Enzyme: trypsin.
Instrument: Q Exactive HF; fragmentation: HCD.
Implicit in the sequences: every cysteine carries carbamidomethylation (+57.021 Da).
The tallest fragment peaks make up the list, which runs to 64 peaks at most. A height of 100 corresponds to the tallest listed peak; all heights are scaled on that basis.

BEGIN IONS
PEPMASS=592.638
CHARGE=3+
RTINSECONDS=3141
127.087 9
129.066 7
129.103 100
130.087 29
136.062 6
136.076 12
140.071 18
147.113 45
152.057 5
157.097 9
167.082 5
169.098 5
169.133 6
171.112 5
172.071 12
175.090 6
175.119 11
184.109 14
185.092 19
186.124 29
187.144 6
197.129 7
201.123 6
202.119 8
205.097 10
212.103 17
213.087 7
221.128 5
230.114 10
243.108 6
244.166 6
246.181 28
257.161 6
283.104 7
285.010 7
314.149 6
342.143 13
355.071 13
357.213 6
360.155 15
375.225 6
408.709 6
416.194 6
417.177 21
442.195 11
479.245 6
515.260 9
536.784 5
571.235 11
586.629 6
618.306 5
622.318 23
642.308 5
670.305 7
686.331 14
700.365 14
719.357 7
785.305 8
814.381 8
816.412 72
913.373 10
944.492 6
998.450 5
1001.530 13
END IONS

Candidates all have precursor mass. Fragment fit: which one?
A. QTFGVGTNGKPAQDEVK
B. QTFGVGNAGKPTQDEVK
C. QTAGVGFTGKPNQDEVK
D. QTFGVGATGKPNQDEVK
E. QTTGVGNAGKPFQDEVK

B

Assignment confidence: 0.99
Fragment annotation:
147.113: y1+
246.181: y2+
375.225: y3+
618.306: y5+
719.357: y6+
816.412: y7+
408.709: y7++
1001.530: y9+
536.784: y10++
622.318: y12++
700.365: y14++
230.114: b2+
129.103: y1-H2O+
130.087: y1-NH3+
357.213: y3-H2O+
212.103: b2-H2O+
213.087: b2-NH3+
360.155: b3-NH3+
416.194: b4-H2O+
417.177: b4-NH3+
515.260: b5-H2O+
686.331: b7-H2O+
814.381: b9-H2O+
202.119: a2+
586.629: p-H2O+++
129.066: AG internal
157.097: GV internal
172.071: GN internal
186.124: GK internal
205.097: FG internal
243.108: GNA internal
257.161: AGK internal
442.195: PTQD internal
571.235: PTQDE internal
670.305: PTQDEV internal